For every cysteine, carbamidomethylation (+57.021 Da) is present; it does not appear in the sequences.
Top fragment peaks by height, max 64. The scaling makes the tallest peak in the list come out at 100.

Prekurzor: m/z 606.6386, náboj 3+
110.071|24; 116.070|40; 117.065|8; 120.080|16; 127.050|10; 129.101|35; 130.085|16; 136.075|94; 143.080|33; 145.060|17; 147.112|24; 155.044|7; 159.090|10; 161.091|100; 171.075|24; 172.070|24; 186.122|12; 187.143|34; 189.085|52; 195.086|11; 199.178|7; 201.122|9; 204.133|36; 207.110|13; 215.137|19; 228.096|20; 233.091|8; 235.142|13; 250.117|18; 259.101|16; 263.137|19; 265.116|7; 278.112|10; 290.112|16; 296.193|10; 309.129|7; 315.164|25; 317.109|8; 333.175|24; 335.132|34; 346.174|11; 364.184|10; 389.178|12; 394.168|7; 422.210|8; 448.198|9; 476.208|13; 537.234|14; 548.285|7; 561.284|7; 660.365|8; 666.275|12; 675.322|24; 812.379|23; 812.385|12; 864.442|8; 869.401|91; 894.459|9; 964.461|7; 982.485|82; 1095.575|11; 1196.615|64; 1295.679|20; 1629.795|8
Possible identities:
#1 TSGNYVTVIGHNLEEGK (0.85)
#2 another sequence or form (0.15)
PTMs: none; Calculated mass: 1816.8955 Da; Share of listed intensity explained: 49%; Cleavages seen: 7 of 16; Protein: Ribosomal 60S subunit protein L2B (DASC09_063810, A0AAV5QVW7); Location: 129-145; Neutral mass: 1816.894 Da; Order not fixed by the main ion series: T1-S2, G3-Y5, V8-E14
Matched peaks:
mz,ion
110.071,imm. H
129.101,y1-18
130.085,y1-17
136.075,imm. Y
147.112,y1
161.091,a2
171.075,b2-18
186.122,y2-18
189.085,b2
204.133,y2
228.096,b3-18
259.101,int(SGN)
309.129,int(GHN)
315.164,y3-18
333.175,y3
335.132,int(GNY)
346.174,int(YVT-18)
364.184,int(YVT)
422.210,int(IGHN)
548.285,y10^2
1095.575,y10
1196.615,y11
1295.679,y12
1629.795,y15

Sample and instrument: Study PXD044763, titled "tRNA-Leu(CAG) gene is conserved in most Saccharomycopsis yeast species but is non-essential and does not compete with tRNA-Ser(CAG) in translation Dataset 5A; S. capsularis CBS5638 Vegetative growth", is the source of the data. In terms of species, the sample is from Saccharomycopsis capsularis. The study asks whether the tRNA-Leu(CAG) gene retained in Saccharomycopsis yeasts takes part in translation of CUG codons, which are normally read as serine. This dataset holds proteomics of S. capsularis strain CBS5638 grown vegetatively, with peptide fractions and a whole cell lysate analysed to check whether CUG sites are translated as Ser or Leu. The sample: strain: CBS5638; material: cells; time: 3 days (vegetative growth); medium: YPD agar. For digestion, trypsin was used. Measured on Q Exactive. Charge deconvolution was applied to those fragments whose charge was readable.